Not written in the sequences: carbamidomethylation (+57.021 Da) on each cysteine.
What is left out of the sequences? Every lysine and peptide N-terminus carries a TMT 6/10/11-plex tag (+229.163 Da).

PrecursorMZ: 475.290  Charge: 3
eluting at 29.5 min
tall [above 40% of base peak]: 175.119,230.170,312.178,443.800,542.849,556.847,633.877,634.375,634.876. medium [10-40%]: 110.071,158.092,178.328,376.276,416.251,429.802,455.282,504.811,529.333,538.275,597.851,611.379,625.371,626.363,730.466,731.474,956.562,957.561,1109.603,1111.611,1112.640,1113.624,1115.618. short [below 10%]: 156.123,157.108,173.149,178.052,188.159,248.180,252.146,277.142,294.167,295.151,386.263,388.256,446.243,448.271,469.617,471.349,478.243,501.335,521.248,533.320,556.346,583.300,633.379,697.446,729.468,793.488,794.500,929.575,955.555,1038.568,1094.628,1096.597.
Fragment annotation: {"110.07": "imm. H", "157.11": "y1-H2O", "158.09": "y1-NH3", "175.12": "y1", "230.17": "tag ion", "294.17": "y2-H2O", "295.15": "y2-NH3", "312.18": "y2", "388.26": "a1", "416.25": "b1", "443.80": "b3²⁺", "448.27": "y5²⁺", "469.62": "p-NH3³⁺", "501.34": "a2", "504.81": "y6²⁺", "521.25": "y4-NH3", "529.33": "b2", "538.28": "y4", "556.85": "b5²⁺", "625.37": "b6²⁺", "697.45": "internal LKPE"}
Top candidate: WLKPEHR
Probability: 0.98
Competing matches: none in contention
Mods: only the fixed ones
Molecular formula: C61[13C]8H108N16[15N]2O14
Calculated monoisotopic mass: 1422.8501 Da
Matched intensity: 48%
Bonds covered: 5 of 6
Source protein: Aldehyde dehydrogenase family 16 member A1 (ALDH16A1, Q8IZ83)
Residues: 48-54
Precursor neutral mass: 1422.848 Da

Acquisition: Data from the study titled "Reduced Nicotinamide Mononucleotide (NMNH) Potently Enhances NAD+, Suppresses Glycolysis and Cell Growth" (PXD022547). Source species: Homo sapiens. Conditions of this sample: material: cultured cells. The protease here was trypsin. Fragmentation: HCD; instrument: Orbitrap Fusion Lumos.